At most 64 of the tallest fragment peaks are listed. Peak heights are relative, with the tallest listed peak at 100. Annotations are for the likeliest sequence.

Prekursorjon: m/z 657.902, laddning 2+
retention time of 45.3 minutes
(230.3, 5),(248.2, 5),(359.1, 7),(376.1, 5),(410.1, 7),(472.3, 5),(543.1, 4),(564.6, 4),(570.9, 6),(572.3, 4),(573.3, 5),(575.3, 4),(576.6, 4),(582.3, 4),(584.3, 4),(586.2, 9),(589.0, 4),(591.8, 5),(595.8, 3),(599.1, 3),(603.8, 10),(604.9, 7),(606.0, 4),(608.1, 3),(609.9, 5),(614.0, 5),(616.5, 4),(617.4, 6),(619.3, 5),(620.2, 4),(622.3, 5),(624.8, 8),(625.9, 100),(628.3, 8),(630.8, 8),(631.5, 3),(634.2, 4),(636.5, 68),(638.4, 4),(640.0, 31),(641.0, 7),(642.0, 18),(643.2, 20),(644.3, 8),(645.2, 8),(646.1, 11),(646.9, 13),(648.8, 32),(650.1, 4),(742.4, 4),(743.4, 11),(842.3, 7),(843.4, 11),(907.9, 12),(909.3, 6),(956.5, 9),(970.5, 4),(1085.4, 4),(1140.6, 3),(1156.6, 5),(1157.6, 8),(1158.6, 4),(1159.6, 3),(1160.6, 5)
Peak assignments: 572.3: y4; 742.4: y6 +AV; 843.4: y7 +T; 956.5: y8 +L; 359.1: b1 +[TMT6plex]-E; 472.3: b2 +L; 573.3: b3 +T; 644.3: b4 +A; 743.4: b5 +V; 842.3: b6 +V; 970.5: b7 +Q; 1140.6: b8 +K[Acetyl]; 648.8: precursor-H2O^2
Ranked matches: {"[TMT6plex]-ELTAVVQK[Acetyl]R": "confident"}
Chemical formula: C55[13C]4H104N15[15N]O17 | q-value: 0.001 | Order taken from the database: none

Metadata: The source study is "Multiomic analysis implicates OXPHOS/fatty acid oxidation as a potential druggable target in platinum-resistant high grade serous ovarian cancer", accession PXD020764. This one is from Homo sapiens. Experimental condition: material: cells; health: high grade serous ovarian cancer; extract: acetyl-lysine peptide enrichment (acetylome); multiplexed conditions: cell line pairs (platinum-sensitive and resistant), carboplatin 8 h, 24 h or vehicle, plus bridge channel. The protease here was trypsin. These are CID spectra acquired on Orbitrap Fusion. Fragment tolerance: 0.5 m/z.